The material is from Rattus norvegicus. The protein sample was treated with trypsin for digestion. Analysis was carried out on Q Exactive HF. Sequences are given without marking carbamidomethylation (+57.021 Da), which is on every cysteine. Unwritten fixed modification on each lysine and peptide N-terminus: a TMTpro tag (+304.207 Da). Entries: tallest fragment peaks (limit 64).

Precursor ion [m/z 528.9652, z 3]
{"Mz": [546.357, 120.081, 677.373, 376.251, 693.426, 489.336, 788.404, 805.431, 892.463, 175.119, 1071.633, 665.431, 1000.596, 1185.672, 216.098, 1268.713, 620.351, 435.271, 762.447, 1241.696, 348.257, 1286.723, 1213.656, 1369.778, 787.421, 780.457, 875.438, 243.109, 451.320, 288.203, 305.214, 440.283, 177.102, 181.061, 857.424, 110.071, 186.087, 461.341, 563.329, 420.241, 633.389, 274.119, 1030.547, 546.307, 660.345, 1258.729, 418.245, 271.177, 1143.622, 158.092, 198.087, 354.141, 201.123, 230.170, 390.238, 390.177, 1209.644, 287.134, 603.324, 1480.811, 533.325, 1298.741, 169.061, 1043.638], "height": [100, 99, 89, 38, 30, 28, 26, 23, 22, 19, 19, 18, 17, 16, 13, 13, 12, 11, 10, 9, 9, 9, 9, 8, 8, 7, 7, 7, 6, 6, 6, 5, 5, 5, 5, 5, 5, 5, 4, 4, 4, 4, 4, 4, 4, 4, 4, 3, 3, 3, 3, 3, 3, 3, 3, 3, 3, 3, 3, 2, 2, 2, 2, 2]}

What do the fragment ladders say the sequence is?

Precursor (3+) at m/z 528.9652: neutral mass 1583.874 Da.

The y-ion series, read from the C-terminus, with a start of 19.018 (water plus a proton):
y1 175.119: +156.101 = R
y2 288.203: +113.084 = L/I
y3 435.271: +147.068 = F
y4 563.329: +128.058 = Q
y5 620.351: +57.022 = G
y6 677.373: +57.022 = G
y7 805.431: +128.058 = Q
y8 892.463: +87.032 = S
y(n) 1209.644: +317.181 = an unresolved gap
How far from the last y ion to MH+? 375.24 = A with the terminal +304.21

The b ions, taken from the N-terminus, build up from a proton (1.007):
b1 376.251: +375.244 = A with the terminal +304.21
b2 489.336: +113.085 = L/I
b3 546.357: +57.021 = G
b4 693.426: +147.069 = F
b5 780.457: +87.031 = S

Spectrum assigned to AIGFSQGGQFLR (calc. 1583.874 Da). The steps do not tell L from I, so the letters chosen there are not shown by the ladders.

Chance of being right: 99%
Fragment ions: 546.357 is b3, 120.081 is imm. F, 677.373 is y6, 376.251 is b1, 693.426 is b4, 489.336 is b2, 788.404 is y7-NH3, 805.431 is y7, 892.463 is y8, 175.119 is y1, 665.431 is a4, 216.098 is internal-SQ, 620.351 is y5, 435.271 is y3, 762.447 is b5-H2O, 348.257 is a1, 780.457 is b5, 875.438 is y8-NH3, 243.109 is internal-QGG, 288.203 is y2, 305.214 is whole tag, 186.087 is internal-QG, 461.341 is a2, 563.329 is y4, 546.307 is y4-NH3, 660.345 is y6-NH3, 418.245 is y3-NH3, 271.177 is y2-NH3, 158.092 is y1-NH3, 198.087 is internal-SQ-H2O, 390.177 is internal-GGQF, 1209.644 is y11, 603.324 is y5-NH3